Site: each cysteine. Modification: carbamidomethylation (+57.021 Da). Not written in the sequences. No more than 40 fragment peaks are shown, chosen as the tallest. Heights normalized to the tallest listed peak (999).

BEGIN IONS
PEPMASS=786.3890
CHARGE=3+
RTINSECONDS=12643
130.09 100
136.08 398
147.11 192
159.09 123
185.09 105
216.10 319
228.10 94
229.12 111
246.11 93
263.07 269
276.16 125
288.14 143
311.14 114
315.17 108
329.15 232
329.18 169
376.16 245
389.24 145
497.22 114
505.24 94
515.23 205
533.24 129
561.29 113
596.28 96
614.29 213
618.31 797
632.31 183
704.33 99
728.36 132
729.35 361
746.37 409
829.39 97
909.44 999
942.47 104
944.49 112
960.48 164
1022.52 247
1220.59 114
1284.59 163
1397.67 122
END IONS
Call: SGTTWVSQILDM[Oxidation]IYQGGDLEK (firm)
Modifications: oxidation on M12
Chemical formula: C103H161N25O36S
Error: +8.3 ppm
Explained intensity: 92%
Cleavages seen: 13 of 20
Peak assignments: [(130.09, "y1-NH3"), (136.08, "immonium Y"), (147.11, "y1"), (159.09, "immonium W"), (216.10, "int(SQ)"), (228.10, "b3-H2O"), (229.12, "int(LD)"), (246.11, "b3"), (263.07, "int(DM[Oxidation])"), (276.16, "y2"), (288.14, "int(TW)"), (315.17, "int(VSQ)"), (329.15, "b4-H2O"), (329.18, "int(SQI)"), (376.16, "int(LDM[Oxidation])"), (389.24, "y3"), (505.24, "a5"), (515.23, "b5-H2O"), (533.24, "b5"), (561.29, "y5"), (614.29, "b6-H2O"), (618.31, "y6"), (632.31, "b6"), (728.36, "y7-H2O"), (729.35, "y7-NH3"), (746.37, "y7"), (829.39, "b8-H2O"), (909.44, "y8"), (942.47, "b9-H2O"), (960.48, "b9"), (1022.52, "y9"), (1220.59, "y11-CH4SO"), (1284.59, "y11"), (1397.67, "y12")]

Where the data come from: Biological source: Homo sapiens. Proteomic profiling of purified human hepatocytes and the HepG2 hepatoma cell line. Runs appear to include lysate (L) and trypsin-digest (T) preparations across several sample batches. The sample: method: Q Exactive, LC-MS/MS. Proteins were proteolysed with trypsin. Ions fragmented via HCD.